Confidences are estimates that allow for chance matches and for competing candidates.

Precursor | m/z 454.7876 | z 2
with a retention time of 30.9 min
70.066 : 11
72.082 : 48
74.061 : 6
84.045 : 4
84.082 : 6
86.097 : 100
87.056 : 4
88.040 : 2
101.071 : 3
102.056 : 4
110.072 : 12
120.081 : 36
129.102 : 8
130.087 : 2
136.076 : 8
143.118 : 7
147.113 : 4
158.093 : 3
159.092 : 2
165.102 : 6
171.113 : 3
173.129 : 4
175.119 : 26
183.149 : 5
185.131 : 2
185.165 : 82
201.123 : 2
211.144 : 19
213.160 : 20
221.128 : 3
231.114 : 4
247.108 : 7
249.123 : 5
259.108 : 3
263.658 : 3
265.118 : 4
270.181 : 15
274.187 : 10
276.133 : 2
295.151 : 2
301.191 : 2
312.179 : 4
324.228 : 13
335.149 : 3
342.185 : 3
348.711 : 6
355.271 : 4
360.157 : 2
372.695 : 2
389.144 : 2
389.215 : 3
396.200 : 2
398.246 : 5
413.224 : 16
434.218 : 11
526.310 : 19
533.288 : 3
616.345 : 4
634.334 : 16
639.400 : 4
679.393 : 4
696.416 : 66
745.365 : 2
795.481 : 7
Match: LVGLITHR
Confidence: 99%
Molecular formula: C41H73N13O10 | Precursor mass error: +0.3 ppm | Share of listed intensity explained: 66% | Bond coverage: 7 of 7 | Protein: CBS domain protein (MXAN_4236, Q1D4L2) | Protein positions: 44-51 | Order not shown by the fragments: none
Explained peaks:
175.119: y1
312.179: y2
413.224: y3
526.310: y4
263.658: y4(2+)
639.400: y5
696.416: y6
348.711: y6(2+)
795.481: y7
398.246: y7(2+)
213.160: b2
270.181: b3
158.093: y1-17
295.151: y2-17
396.200: y3-17
679.393: y6-17
185.165: a2
143.118: int GL-28
171.113: int GL
72.082: V immonium
74.061: T immonium
86.097: L/I immonium
110.072: H immonium

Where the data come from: The sample analysed here came from Myxococcus xanthus DK 1622. Experimental condition: strain: DK1622 derivative. Protein cleavage by trypsin. Which instrument? Q Exactive.